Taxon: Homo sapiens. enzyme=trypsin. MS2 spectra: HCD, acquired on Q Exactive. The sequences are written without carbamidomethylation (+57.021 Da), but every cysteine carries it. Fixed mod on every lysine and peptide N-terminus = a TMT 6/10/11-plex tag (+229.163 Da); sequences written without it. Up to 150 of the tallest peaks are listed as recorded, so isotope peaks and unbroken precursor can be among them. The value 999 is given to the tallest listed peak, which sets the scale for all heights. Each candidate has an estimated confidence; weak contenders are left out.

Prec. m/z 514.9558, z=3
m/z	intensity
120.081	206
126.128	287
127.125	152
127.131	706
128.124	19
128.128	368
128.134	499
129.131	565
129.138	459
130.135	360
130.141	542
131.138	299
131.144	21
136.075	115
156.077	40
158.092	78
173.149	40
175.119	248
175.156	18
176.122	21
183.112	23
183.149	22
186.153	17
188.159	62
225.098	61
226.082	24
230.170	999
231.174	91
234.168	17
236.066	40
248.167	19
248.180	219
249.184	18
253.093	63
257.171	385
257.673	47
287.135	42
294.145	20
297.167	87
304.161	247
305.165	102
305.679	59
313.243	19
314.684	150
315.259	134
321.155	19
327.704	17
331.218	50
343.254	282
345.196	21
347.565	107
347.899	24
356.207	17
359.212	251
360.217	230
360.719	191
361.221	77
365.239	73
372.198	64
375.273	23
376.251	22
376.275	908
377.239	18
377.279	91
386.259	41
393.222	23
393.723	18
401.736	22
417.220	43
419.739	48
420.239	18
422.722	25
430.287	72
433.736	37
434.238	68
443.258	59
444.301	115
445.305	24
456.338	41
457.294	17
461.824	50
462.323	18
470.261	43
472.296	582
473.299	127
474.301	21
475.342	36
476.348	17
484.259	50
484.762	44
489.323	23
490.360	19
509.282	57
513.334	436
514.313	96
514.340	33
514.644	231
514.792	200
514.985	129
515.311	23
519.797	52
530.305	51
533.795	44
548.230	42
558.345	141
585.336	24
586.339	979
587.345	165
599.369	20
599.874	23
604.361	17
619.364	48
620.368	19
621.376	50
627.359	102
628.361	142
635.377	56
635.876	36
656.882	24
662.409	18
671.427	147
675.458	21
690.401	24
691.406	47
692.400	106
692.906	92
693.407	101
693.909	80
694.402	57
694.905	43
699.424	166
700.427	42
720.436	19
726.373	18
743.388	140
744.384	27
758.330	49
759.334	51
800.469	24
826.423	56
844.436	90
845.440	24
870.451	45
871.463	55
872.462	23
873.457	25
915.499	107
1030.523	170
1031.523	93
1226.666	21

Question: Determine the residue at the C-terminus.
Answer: Lysine (K).

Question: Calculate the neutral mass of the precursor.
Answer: The value is 1541.846 Da, the product of (m/z − 1.00728) and 3.

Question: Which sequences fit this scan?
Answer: LENITDDHK
Confidence in the match: 0.99

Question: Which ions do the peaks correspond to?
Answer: {"376.275": "y1+", "513.334": "y2+", "257.171": "y2++", "628.361": "y3+", "314.684": "y3++", "743.388": "y4+", "372.198": "y4++", "844.436": "y5+", "422.722": "y5++", "343.254": "b1+", "472.296": "b2+", "586.339": "b3+", "699.424": "b4+", "800.469": "b5+", "915.499": "b6+", "1030.523": "b7+", "305.679": "y3-H2O++", "826.423": "y5-H2O+", "470.261": "y6-H2O++", "315.259": "a1+", "444.301": "a2+", "558.345": "a3+", "671.427": "a4+", "509.282": "p-NH3+++", "225.098": "internal-DH-CO", "253.093": "internal-DH", "230.170": "whole tag", "126.128": "reporter ion", "127.125": "reporter ion", "127.131": "reporter ion", "128.124": "reporter ion", "128.128": "reporter ion", "128.134": "reporter ion", "129.131": "reporter ion", "129.138": "reporter ion", "130.135": "reporter ion", "130.141": "reporter ion", "131.138": "reporter ion", "131.144": "reporter ion", "231.174": "whole tag 13C", "257.673": "y2++ 13C", "377.279": "y1+ 13C", "445.305": "a2+ 13C", "473.299": "b2+ 13C", "474.301": "b2+ 13C2", "514.340": "y2+ 13C", "587.345": "b3+ 13C", "700.427": "b4+ 13C", "744.384": "y4+ 13C", "845.440": "y5+ 13C", "1031.523": "b7+ 13C"}